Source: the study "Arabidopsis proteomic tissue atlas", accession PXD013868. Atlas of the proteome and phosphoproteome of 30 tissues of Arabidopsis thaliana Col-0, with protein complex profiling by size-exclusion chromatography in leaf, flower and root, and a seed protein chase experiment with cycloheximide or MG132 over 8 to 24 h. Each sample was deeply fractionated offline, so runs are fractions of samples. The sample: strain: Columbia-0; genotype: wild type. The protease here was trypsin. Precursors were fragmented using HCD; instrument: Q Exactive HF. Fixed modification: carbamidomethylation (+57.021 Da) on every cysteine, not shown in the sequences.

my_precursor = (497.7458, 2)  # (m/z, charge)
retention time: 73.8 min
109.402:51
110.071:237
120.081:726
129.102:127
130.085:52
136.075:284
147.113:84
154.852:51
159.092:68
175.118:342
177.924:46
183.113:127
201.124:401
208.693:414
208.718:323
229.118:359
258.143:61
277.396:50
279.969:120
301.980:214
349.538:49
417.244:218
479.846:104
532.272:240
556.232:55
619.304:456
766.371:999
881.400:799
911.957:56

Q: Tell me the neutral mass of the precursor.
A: That works out to 993.477 Da: (m/z − 1.00728) × 2.

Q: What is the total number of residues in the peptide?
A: A total of 8 residues.

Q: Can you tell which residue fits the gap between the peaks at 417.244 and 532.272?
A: The interval measures 115.028 and matches aspartate (D), residue mass 115.027.

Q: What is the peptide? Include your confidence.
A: IDFSDLER (confidence 99%)

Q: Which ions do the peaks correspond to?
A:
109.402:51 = n/a
110.071:237 = n/a
120.081:726 = Imm-F
129.102:127 = n/a
130.085:52 = n/a
136.075:284 = n/a
147.113:84 = n/a
154.852:51 = n/a
159.092:68 = n/a
175.118:342 = y1
177.924:46 = n/a
183.113:127 = n/a
201.124:401 = a2
208.693:414 = n/a
208.718:323 = n/a
229.118:359 = b2
258.143:61 = n/a
277.396:50 = n/a
279.969:120 = n/a
301.980:214 = n/a
349.538:49 = n/a
417.244:218 = y3
479.846:104 = n/a
532.272:240 = y4
556.232:55 = n/a
619.304:456 = y5
766.371:999 = y6
881.400:799 = y7
911.957:56 = n/a